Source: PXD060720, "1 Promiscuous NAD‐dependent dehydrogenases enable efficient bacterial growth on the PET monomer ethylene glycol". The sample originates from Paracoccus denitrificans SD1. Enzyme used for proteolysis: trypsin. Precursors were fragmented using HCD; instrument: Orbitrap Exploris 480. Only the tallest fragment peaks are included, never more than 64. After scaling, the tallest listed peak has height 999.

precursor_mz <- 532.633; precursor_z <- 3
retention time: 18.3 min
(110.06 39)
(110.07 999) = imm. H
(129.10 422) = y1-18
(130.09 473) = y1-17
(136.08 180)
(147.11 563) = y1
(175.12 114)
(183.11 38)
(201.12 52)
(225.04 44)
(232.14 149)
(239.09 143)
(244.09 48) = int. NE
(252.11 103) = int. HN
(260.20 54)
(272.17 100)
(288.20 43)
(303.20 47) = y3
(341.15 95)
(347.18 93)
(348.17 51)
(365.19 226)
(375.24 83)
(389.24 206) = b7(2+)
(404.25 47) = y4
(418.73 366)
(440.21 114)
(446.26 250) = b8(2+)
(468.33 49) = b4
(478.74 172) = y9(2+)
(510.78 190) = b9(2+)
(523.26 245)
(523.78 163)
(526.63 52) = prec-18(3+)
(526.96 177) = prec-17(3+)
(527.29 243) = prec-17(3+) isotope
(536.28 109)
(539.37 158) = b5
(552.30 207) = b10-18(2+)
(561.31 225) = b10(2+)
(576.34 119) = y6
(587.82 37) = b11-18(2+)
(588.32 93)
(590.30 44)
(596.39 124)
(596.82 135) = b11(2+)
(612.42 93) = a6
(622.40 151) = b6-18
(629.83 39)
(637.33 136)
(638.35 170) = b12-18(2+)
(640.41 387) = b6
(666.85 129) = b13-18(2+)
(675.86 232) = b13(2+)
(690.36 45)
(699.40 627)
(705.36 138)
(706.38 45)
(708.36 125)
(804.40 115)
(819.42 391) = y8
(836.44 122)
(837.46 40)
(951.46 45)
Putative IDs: {"RVVLATHNETATGVK": "very high, 99%"}
Molecular formula: C68H118N22O22; Share of listed intensity explained: 60%; Bond coverage: 11 of 14; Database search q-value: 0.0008; Source protein: L-aspartate--glyoxylate aminotransferase (bhcA, A1B8Z3); Protein positions: 134-148; Measured neutral mass: 1594.877 Da; Peptide ends: one end was not made by the enzyme; Order not shown by the fragments: R1-L4